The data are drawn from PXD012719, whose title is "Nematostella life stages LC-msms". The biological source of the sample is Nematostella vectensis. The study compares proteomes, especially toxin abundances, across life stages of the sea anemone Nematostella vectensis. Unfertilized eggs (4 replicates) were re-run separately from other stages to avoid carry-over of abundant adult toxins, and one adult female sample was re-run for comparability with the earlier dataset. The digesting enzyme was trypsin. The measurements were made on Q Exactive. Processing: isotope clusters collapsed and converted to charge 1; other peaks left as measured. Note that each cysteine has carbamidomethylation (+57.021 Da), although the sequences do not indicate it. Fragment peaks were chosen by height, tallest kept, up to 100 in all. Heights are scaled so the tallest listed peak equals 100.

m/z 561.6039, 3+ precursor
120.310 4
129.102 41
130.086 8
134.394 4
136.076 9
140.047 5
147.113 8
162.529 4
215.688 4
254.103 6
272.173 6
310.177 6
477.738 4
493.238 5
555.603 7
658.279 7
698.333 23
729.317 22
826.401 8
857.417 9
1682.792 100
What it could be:
  EGRDEAAKQSETAYK - 90%
Mods: none
Monoisotopic mass: 1681.7907 Da
Bonds covered: 6 of 14
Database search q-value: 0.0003
Order not shown by the fragments: E1-A6, S10-A13
Peaks accounted for: y1-H2O 129.10, y1-NH3 130.09, Y immonium 136.08, y1 147.11, y2 310.18, b9 2+ 493.24, precursor-H2O 3+ 555.60, b6 658.28, y6 698.33, b7 729.32, y7 826.40, b8 857.42, precursor 1682.79